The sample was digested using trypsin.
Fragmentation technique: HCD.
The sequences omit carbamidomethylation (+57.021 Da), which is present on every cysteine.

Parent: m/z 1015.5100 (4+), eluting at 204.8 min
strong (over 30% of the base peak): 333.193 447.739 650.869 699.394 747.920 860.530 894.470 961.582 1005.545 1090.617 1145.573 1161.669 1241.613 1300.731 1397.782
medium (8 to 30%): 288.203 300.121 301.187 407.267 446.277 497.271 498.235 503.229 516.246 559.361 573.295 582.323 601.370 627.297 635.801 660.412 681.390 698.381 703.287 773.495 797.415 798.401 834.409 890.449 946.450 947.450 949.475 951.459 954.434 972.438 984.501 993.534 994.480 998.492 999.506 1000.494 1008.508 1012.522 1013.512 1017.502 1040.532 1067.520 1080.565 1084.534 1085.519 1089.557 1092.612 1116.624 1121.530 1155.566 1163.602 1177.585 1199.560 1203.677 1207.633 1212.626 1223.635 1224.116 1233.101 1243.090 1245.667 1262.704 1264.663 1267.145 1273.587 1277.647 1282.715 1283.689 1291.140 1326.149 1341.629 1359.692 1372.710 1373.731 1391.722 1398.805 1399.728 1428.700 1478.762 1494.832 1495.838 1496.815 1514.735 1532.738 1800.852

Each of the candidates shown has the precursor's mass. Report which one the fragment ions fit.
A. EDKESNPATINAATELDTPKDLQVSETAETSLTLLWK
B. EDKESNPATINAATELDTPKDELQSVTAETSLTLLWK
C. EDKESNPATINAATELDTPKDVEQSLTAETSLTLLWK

A - EDKESNPATINAATELDTPKDLQVSETAETSLTLLWK. The number of matched b and y ions is 22 for A, 18 for B and 17 for C.

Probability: 0.99
Ions assigned: 333.193 is y(2), 446.277 is y(3), 559.361 is y(4), 660.412 is y(5), 773.495 is y(6), 860.530 is y(7), 961.582 is y(8), 1090.617 is y(9), 1161.669 is y(10), 1262.704 is y(11), 1391.722 is y(12), 1478.762 is y(13), 1359.692 is y(24)^2, 703.287 is b(6), 972.438 is b(9), 1085.519 is b(10), 1199.560 is b(11), 635.801 is b(12)^2, 1341.629 is b(13), 1177.585 is b(22)^2, 1241.613 is b(23)^2, 1291.140 is b(24)^2, 1245.667 is y(11)-NH3, 1373.731 is y(12)-H2O, 954.434 is b(9)-H2O, 1067.520 is b(10)-H2O, 627.297 is b(12)-NH3^2, 1233.101 is b(23)-NH3^2, 1326.149 is b(25)-NH3^2, 497.271 is internal-PATIN, 582.323 is internal-PKDLQ